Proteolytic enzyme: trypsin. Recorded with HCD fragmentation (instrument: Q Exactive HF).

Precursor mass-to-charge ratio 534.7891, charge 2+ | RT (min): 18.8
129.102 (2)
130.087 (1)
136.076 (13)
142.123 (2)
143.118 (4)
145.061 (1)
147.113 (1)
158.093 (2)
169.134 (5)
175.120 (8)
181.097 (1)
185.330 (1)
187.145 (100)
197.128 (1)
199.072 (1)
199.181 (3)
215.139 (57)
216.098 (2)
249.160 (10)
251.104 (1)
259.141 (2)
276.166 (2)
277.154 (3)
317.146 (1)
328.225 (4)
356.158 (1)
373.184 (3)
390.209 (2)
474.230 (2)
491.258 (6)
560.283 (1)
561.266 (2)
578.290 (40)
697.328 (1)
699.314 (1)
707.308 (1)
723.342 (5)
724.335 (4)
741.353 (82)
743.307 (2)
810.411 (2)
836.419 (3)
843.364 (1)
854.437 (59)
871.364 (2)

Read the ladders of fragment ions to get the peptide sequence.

The uncharged mass of the precursor at m/z 534.7891 (2+) is 1067.564 Da.

y series, reading in from the C-terminus, initial value water plus a proton (19.018):
y1 175.120: +156.102 = R
y2 276.166: +101.046 = T
y3 390.209: +114.043 = N
y4 491.258: +101.049 = T
y5 578.290: +87.032 = S
y6 741.353: +163.063 = Y
y7 854.437: +113.084 = L/I
Delta (MH+ - last y): 214.13 = a gap (could be L/I + T, in either order)

Here is the b series, read from the N-terminus and starting from a proton (1.007):
b2 215.139: +214.132 = a gap (could be L/I + T, in either order)
b3 328.225: +113.086 = L/I

These singly charged ions give only part of the sequence: [gap 214.132]LYSTNTR. Read L as L or I.

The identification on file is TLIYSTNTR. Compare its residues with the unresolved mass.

- TL: calculated 214.132, observed 214.132
Whole peptide: calculated 1067.561 Da, measured 1067.564.

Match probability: 0.99
Identified fragments:
- y1, 175.120
- y2, 276.166
- y3, 390.209
- y4, 491.258
- y5, 578.290
- y6, 741.353
- y7, 854.437
- b2, 215.139
- b3, 328.225
- y1-NH3, 158.093
- y2-NH3, 259.141
- y3-NH3, 373.184
- y4-NH3, 474.230
- y5-H2O, 560.283
- y5-NH3, 561.266
- y6-H2O, 723.342
- y7-H2O, 836.419
- b2-H2O, 197.128
- a2, 187.145
- TN internal, 216.098
- IY-CO internal, 249.160
- YS internal, 251.104
- IY internal, 277.154
- TNT internal, 317.146
- immonium Y, 136.076